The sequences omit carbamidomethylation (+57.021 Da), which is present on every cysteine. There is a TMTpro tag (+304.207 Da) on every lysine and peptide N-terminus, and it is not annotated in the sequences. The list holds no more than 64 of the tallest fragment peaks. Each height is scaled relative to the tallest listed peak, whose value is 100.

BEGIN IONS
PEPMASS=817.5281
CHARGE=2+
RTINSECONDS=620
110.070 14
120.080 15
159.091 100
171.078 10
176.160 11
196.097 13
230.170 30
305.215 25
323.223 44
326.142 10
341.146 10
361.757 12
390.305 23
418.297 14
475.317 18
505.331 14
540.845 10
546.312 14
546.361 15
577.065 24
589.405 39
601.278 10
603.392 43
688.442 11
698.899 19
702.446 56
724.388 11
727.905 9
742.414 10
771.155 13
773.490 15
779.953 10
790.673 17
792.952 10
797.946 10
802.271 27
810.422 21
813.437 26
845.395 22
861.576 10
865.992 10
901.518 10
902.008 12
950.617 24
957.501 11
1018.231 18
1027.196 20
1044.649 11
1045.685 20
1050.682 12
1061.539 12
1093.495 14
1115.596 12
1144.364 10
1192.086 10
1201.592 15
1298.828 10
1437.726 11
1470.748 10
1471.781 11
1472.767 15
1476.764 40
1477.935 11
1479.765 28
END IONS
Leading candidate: LGNLAKPTVI [98%]
Modified residues: only the fixed ones | Elemental formula: C63[13C]14H134N14[15N]4O19 | Monoisotopic mass: 1633.0424 Da | Mass error: -0.4 ppm | Matched intensity: 19% | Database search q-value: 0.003 | Cleavage: one end was not made by the enzyme
Marked peaks: 305.22: intact tag, 390.31: a1, 418.30: b1, 475.32: b2, 603.39: b6^2, 702.45: b4, 773.49: b5, 861.58: y5, 1045.69: y7

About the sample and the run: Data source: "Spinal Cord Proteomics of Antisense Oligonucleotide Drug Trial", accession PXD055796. Taxonomy: Homo sapiens. Sample details: run type: fraction series; material: spinal cord tissue; extract: high-pH reversed-phase peptide fraction; fraction: 43. Enzyme: trypsin. MS2 spectra: HCD, acquired on Orbitrap Astral.